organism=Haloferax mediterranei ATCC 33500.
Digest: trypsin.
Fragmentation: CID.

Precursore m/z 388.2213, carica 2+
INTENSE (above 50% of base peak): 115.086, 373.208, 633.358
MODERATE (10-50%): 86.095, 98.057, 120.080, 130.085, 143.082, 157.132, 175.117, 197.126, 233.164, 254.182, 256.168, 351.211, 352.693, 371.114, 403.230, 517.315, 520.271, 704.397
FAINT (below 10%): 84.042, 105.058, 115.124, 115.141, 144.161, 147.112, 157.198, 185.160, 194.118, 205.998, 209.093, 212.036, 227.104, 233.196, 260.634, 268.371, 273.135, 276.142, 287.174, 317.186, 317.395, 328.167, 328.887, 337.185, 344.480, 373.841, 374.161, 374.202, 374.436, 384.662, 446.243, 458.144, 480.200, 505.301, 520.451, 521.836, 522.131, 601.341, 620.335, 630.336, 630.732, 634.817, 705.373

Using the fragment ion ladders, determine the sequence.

Neutral mass 774.428 Da (precursor m/z 388.2213, 2+).

y series, read from the C-terminus, starting from water plus a proton (19.018):
y1 147.112: +128.094 = K
y3 373.208: +226.096 = tentatively E + P, order unknown
y4 520.271: +147.063 = F
y5 633.358: +113.087 = L/I
y6 704.397: +71.039 = A
From the end of the y ladder to the whole peptide (MH+): 71.04 = A

b series (read from the N-terminus; start 1.007, a proton):
b2 143.082: +142.075 = possibly A + A
b3 256.168: +113.086 = L/I
b4 403.230: +147.062 = F
Last b ion to whole peptide (MH+, less water): 354.19 = a gap that this step does not resolve

What the steps support is AALF(226.096 Da)K; they leave the rest open. Read L as L or I.

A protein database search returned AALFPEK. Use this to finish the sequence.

226.096 Da is PE, whose residues add up to 226.095.
Calculated mass 774.428 Da; observed 774.428 Da.

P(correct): 90%
Explained peaks: 86.095 = imm. L/I; 115.086 = a2; 120.080 = imm. F; 130.085 = y1-NH3; 143.082 = b2; 147.112 = y1; 209.093 = int. PE-H2O; 227.104 = int. PE; 256.168 = b3; 317.186 = y5++; 373.208 = y3; 403.230 = b4; 520.271 = y4; 633.358 = y5; 704.397 = y6